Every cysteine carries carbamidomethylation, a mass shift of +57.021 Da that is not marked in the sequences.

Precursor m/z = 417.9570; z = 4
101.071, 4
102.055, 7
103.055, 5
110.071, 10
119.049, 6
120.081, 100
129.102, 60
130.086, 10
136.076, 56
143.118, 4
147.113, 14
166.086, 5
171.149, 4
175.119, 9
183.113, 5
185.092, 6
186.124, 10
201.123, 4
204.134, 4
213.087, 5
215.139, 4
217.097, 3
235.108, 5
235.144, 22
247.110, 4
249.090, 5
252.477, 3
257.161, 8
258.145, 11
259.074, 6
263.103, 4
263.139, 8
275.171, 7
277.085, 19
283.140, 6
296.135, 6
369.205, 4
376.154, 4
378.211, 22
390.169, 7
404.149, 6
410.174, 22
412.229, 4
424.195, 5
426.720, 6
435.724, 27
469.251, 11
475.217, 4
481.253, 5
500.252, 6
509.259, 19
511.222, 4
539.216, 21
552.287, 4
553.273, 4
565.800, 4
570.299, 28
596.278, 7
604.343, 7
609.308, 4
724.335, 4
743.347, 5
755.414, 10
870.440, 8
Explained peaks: y(1) at 147.113, y(2) at 275.171, y(3) at 412.229, y(4) at 469.251, y(5) at 570.299, y(7) at 755.414, y(7)²⁺ at 378.211, y(7)³⁺ at 252.477, y(8) at 870.440, y(8)²⁺ at 435.724, y(9)²⁺ at 509.259, y(10)²⁺ at 565.800, b(2) at 263.139, b(3) at 410.174, b(4) at 539.216, y(1)-H2O at 129.102, y(1)-NH3 at 130.086, y(2)-H2O at 257.161, y(2)-NH3 at 258.145, y(5)-H2O at 552.287, y(5)-NH3 at 553.273, y(7)-H2O²⁺ at 369.205, y(8)-H2O²⁺ at 426.720, y(9)-H2O²⁺ at 500.252, b(4)-CH4SO at 475.217, a(2) at 235.144, a(4) at 511.222, internal GK at 186.124, internal FD-CO at 235.108, internal VM[Oxidation] at 247.110, internal M[Oxidation]E-CO at 249.090, internal M[Oxidation]E-H2O at 259.074, internal FD at 263.103, internal M[Oxidation]E at 277.085, internal TGH at 296.135, internal VM[Oxidation]E at 376.154, internal M[Oxidation]EL at 390.169, internal TGHQ at 424.195, Q immonium at 101.071, E immonium at 102.055, H immonium at 110.071, F immonium at 120.081, Y immonium at 136.076
Best match: YVM[Oxidation]ELFDGKTGHQK
Confidence: 99%
Modifications: oxidation on M3; Elemental formula: C74H113N19O23S; Precursor mass error: +0.7 ppm; Bond coverage: 11 of 13; Protein match: Myomesin-1 (MYOM1, P52179); Position in protein: 1529-1542; Observed mass: 1667.799 Da

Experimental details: Sample from Homo sapiens. Sample conditions: material: right atrium biopsy; clinical group: mitral valve regurgitation; fraction: 7. Digestion: trypsin. The measurements used Q Exactive as the mass spectrometer and HCD for fragmentation.